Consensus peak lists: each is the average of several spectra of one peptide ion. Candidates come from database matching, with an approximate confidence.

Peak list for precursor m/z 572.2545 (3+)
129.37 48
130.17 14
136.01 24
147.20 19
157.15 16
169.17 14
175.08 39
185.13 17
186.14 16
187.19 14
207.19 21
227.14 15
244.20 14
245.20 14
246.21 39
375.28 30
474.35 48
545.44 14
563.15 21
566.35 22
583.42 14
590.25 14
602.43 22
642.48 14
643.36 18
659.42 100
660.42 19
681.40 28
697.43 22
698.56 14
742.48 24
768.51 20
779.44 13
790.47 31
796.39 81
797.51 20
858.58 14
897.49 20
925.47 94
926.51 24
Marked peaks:
175.08,y1
246.21,y2
375.28,y3
474.35,y4
602.43,y5
659.42,y6
790.47,y7
566.35,b4
681.40,b5
796.39,b6
925.47,b7
157.15,y1-H2O
642.48,y6-NH3
244.20,a2
660.42,y6 13C
797.51,b6 13C
926.51,b7 13C
Best match: RDFFDDEMGQVEAR, probability 99%
Mods: none
Molecular formula: C72H107N21O26S
Theoretical neutral mass: 1713.7417 Da
Matched intensity: 60%
Cleavages seen: 10 of 13
Residues whose order the peaks leave open: R1-F4

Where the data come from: Sample organism: Zea mays. Peptides were fragmented with HCD. Fragment tolerance: 0.5 m/z.